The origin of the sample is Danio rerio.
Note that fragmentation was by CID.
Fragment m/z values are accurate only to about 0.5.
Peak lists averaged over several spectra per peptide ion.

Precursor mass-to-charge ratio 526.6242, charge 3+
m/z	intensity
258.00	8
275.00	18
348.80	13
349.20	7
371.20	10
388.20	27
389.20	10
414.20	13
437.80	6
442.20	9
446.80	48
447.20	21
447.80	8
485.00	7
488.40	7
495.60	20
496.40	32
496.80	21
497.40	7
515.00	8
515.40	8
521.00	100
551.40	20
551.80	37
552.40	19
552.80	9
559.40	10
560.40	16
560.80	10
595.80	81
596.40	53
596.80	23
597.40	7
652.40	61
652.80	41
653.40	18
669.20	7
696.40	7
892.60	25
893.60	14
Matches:
1. C[+57.0215]NLAQVPVHAVITR | 0.99
Intensity explained: 57% | Bond coverage: 8 of 13 | Order not shown by the fragments: C1-N2, P7-V8, V11-R14
Explained peaks: 488.40 = y4, 559.40 = y5, 696.40 = y6, 348.80 = y6++, 892.60 = y8, 446.80 = y8++, 496.40 = y9++, 560.40 = y10++, 652.80 = y12++, 275.00 = b2, 388.20 = b3, 437.80 = y8-H2O++, 551.40 = y10-H2O++, 669.20 = b6-NH3, 371.20 = b3-NH3 or y3-H2O, 442.20 = b4-NH3 or b8++, 595.80 = y11++ or b11++, 521.00 = parent-H2O+++, 893.60 = y8 13C